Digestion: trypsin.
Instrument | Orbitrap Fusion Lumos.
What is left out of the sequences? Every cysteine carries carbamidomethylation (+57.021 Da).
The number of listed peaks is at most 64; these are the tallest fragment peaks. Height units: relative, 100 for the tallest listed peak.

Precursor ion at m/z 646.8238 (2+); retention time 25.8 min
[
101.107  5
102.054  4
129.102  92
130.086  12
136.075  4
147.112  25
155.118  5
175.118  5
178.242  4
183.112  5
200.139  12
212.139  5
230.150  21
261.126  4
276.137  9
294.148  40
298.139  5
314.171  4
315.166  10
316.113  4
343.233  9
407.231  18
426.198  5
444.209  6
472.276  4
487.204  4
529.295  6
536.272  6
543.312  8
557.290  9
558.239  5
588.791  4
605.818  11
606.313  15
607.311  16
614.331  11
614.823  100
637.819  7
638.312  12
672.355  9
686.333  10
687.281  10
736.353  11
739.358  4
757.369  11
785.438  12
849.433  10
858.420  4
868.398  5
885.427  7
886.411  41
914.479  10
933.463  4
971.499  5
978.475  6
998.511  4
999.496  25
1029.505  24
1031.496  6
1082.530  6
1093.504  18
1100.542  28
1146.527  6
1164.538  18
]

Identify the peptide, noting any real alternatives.
KAN[+0.9840]ELEAEIM[+15.9949]K 0.99

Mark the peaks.
101.107 -> a1, 102.054 -> Imm-E, 129.102 -> y1-H2O, 130.086 -> y1-NH3, 147.112 -> y1, 183.112 -> b2-NH3, 200.139 -> b2, 230.150 -> y2-CH4SO, 261.126 -> internal IM[+15.9949], 276.137 -> y2-H2O, 294.148 -> y2, 298.139 -> b3-NH3, 314.171 -> internal LEA, 315.166 -> b3, 316.113 -> internal AN[+0.9840]E, 343.233 -> y3-CH4SO, 407.231 -> y3, 426.198 -> b4-H2O, 444.209 -> b4, 472.276 -> y4-CH4SO, 487.204 -> internal N[+0.9840]ELE, 529.295 -> a5, 536.272 -> y4, 543.312 -> y5-CH4SO, 557.290 -> b5, 607.311 -> y5, 614.823 -> precursor-CH4SO 2+, 637.819 -> precursor-H2O 2+, 638.312 -> precursor-NH3 2+, 672.355 -> y6-CH4SO, 686.333 -> b6, 736.353 -> y6, 739.358 -> b7-H2O, 757.369 -> b7, 785.438 -> y7-CH4SO, 849.433 -> y7, 858.420 -> a8, 868.398 -> b8-H2O, 886.411 -> b8, 914.479 -> y8-CH4SO, 971.499 -> a9, 978.475 -> y8, 999.496 -> b9, 1029.505 -> y9-CH4SO, 1082.530 -> b10-CH4SO, 1093.504 -> y9, 1100.542 -> y10-CH4SO, 1146.527 -> b10, 1164.538 -> y10